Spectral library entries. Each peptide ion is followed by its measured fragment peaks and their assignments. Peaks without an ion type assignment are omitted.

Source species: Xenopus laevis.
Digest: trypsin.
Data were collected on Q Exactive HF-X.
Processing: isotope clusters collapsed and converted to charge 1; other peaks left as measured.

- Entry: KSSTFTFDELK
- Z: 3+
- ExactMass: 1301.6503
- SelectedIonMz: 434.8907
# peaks
101.108   14 a1, 102.055   113 imm(E), 120.081   999 imm(F), 129.102   351 y1-H2O, 130.086   113 y1-NH3, 143.082   14 b3-H2O++
147.113   248 y1, 198.123   33 b2-H2O, 242.186   21 y2-H2O, 260.197   203 y2, 371.226   31 y3-H2O, 386.202   67 b4-H2O
389.238   42 y3, 392.145   58 internal-FDE, 404.213   87 b4, 493.192   15 internal-TFDE, 504.266   193 y4, 533.271   30 b5-H2O
551.281   47 b5, 634.321   23 b6-H2O, 651.335   183 y5, 752.380   76 y6
//
Certainty: 99%

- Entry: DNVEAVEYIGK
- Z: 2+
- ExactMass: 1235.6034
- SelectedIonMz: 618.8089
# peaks
102.055   516 imm(E), 129.102   702 y1-H2O, 130.086   50 y1-NH3, 136.076   394 imm(Y), 147.113   102 y1, 202.082   86 a2
204.134   195 y2, 212.066   103 b2-H2O, 213.050   141 b2-NH3, 230.077   999 b2, 317.217   139 y3, 329.145   83 b3
480.280   138 y4, 609.326   122 y5, 708.388   92 y6, 779.428   263 y7, 908.469   269 y8
//
Certainty: 99%

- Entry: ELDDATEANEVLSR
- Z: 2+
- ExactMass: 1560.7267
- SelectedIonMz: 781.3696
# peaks
175.119   373 y1, 215.139   631 a2, 225.124   240 b2-H2O, 262.151   257 y2, 344.146   152 internal-LDD, 375.234   238 y3
455.177   154 b4-H2O, 474.303   136 y4, 717.389   228 y6, 788.428   498 y7, 917.465   641 y8, 1018.514   999 y9
1319.606   647 y12
//
Certainty: 99%

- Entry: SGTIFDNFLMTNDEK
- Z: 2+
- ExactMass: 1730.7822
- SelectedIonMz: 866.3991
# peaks
120.081   272 imm(F), 129.103   290 y1-H2O, 147.113   141 y1, 218.114   68 a3, 228.098   517 b3-H2O, 246.109   999 b3
276.155   145 y2, 341.182   244 b4-H2O, 377.145   135 internal-FDN, 391.183   106 y3, 462.163   63 internal-MTND, 488.202   59 y4-NH3
490.234   64 y8-H2O++, 505.226   274 y4, 606.273   609 y5, 737.314   909 y6, 850.400   569 y7, 997.468   235 y8
1111.507   165 y9, 1226.539   426 y10, 1373.609   803 y11
//
Certainty: 99%

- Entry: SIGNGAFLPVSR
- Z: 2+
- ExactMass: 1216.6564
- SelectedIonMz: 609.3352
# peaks
101.071   52 internal-GA-CO, 120.081   239 imm(F), 129.066   27 internal-GA, 143.118   51 internal-IG-CO, 158.092   46 y1-NH3, 171.113   40 internal-IG
172.072   53 internal-GN, 173.128   999 a2, 175.119   95 y1, 183.149   59 internal-LP-CO, 197.128   32 internal-PV, 201.124   225 b2
211.144   38 internal-LP, 258.145   72 b3, 412.184   27 b5-NH3, 441.245   100 y4-NH3, 458.272   590 y4, 483.220   34 b6-NH3
571.356   260 y5, 718.425   472 y6, 789.460   136 y7, 846.483   321 y8, 960.526   94 y9, 1000.522   169 y10-NH3
1017.546   748 y10
//
Certainty: 99%